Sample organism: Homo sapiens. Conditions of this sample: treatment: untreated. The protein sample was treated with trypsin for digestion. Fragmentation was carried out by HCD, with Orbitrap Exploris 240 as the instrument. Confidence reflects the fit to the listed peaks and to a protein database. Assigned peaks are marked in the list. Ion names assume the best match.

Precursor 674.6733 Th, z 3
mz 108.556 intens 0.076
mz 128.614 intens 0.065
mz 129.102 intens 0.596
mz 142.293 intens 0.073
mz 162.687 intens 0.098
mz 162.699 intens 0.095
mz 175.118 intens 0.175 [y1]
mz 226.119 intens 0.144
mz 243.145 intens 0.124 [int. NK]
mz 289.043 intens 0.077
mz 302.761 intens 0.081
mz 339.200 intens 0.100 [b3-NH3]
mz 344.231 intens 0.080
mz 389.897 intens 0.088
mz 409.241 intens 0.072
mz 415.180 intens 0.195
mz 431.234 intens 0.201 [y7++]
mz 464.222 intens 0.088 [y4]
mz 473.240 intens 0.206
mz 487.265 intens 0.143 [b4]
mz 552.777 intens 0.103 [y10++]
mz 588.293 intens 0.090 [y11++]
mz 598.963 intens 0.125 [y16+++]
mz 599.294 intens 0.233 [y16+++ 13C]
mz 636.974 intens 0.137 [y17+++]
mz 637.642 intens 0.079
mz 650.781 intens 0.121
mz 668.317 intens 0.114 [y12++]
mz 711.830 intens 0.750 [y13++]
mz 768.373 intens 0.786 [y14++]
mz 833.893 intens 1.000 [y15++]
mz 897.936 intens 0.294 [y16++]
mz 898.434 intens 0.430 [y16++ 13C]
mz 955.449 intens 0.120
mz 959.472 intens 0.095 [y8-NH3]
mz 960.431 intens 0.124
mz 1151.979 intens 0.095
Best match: INKMLSC[Carbamidomethyl]AGADRLQTGMR (0.99)
Formula: C81H144N28O26S3; Precursor mass error: +0.6 ppm; Residues whose order the peaks leave open: G9-D11, R12-Q14, T15-M17